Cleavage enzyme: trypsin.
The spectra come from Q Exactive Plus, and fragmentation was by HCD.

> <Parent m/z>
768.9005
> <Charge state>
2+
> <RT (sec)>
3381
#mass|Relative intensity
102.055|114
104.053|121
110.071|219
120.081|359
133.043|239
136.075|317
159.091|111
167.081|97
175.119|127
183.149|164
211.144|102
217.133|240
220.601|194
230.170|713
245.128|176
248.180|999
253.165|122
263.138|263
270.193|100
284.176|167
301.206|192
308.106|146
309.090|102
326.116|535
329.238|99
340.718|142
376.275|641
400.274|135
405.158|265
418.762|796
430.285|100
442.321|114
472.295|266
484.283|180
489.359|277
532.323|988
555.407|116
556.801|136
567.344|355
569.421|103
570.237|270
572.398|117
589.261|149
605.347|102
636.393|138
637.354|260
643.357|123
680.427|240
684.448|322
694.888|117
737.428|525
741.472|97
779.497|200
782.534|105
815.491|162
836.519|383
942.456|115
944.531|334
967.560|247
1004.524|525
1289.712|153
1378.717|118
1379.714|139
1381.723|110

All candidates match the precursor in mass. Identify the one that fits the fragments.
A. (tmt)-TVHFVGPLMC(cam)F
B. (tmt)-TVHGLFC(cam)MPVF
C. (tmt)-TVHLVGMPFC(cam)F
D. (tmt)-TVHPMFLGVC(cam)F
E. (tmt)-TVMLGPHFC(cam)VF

Candidate C, (tmt)-TVHLVGMPFC(cam)F. Tally of matched b and y ions: 6 for A, 2 for B, 10 for C, 4 for D and 2 for E.

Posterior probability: 99%
Fragment matches:
ion	m/z
imm(M)	104.053
imm(H)	110.071
imm(F)	120.081
imm(C(cam))	133.043
whole tag	230.170
y2-18	308.106
y2	326.116
int PFC(cam)	405.158
b6^2+	418.762
b2	430.285
b7^2+	484.283
b3	567.344
y4	570.237
b4	680.427
b5	779.497
b6	836.519
b7	967.560